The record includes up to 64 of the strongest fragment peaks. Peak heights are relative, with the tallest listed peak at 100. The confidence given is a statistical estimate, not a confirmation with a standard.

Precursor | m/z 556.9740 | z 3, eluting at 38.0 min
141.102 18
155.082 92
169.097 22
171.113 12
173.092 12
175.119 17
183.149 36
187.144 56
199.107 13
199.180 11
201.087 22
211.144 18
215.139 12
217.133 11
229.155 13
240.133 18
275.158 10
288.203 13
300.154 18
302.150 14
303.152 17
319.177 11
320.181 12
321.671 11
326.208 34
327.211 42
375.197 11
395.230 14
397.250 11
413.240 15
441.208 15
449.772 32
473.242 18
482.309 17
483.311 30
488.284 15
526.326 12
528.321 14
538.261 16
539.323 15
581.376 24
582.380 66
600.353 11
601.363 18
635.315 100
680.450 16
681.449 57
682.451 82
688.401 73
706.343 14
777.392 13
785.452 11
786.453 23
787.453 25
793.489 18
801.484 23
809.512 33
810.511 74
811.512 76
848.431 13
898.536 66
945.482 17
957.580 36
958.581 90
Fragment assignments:
a2+	173.092
b2+	201.087
b3+	300.154
b4-H2O+	395.230
b4+	413.240
y4+	441.208
y10++	473.242
b5+	526.326
y5+	538.261
y6+	635.315
y7+	706.343
y8+	777.392
y9+	848.431
y10+	945.482
Candidate: EAVILPTPAAAPPHVGE 99%
Modifications: none
Molecular formula: C76H121N19O23
Matched intensity: 17%
Cleavages seen: 11 of 16
Precursor neutral mass: 1667.900 Da
Specificity: one end was not made by the enzyme

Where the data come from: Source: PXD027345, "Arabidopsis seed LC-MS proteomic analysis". Origin (species): Arabidopsis thaliana. Sample conditions: strain: Columbia-0; material: germinating seeds; genotype: wild type; extract: total protein, chloroform/methanol precipitation, tryptic digest. The proteins had been digested by trypsin. Instrument = Q Exactive HF; fragmentation = HCD.